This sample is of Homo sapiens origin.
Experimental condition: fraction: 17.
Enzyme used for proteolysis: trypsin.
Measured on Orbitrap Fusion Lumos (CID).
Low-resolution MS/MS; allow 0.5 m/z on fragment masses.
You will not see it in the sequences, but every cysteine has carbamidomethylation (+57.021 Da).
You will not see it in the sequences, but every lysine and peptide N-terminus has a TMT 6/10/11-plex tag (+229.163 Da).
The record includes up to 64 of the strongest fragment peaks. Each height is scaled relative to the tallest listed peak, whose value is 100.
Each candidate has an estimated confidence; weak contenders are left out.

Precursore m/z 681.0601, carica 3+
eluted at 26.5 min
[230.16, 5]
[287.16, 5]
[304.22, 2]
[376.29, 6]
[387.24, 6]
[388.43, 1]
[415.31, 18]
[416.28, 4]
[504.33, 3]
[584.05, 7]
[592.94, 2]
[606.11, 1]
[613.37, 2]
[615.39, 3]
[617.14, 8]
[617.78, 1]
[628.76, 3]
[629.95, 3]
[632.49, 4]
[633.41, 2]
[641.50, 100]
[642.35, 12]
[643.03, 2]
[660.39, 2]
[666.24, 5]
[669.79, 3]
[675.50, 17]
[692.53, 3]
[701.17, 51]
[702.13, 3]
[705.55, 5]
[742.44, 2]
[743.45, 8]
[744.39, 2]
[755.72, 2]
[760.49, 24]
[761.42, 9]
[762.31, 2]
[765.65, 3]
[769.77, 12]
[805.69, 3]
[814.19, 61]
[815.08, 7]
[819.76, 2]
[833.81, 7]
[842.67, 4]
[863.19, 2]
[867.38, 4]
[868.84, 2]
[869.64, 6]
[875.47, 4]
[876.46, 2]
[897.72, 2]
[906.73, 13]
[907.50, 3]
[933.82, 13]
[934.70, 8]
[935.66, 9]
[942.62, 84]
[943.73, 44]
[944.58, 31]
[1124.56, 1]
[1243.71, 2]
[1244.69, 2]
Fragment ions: 376.29: y1 +K, 504.33: y2 +Q, 760.49: y4 +QQ, 875.47: y5 +D, 617.14: y6^2 +K, 701.17: y8^2 +PA, 765.65: y9^2 +E, 814.19: y10^2 +P, 287.16: b1 +G, 415.31: b2 +Q, 584.05: b7^2, 705.55: b9^2 +DQ, 769.77: b10^2 +Q, 615.39: y3-NH3, 743.45: y4-NH3, 387.24: a2, 641.50: b8^2 or b4, 675.50: precursor-H2O^3, 416.28: b2 isotope, 744.39: y4-NH3 isotope, 761.42: y4 isotope, 876.46: y5 isotope
Peptide: GQPEPAKDQQQK
Confidence in the match: very strong, 99%
Modified residues: only the fixed ones; Formula: C80[13C]12H152N21[15N]3O27; Monoisotopic mass: 2040.1572 Da; Intensity explained: 54%; Cleavages seen: 10 of 11; Protein's organism: Homo sapiens; Stretches of unproven order: P5-A6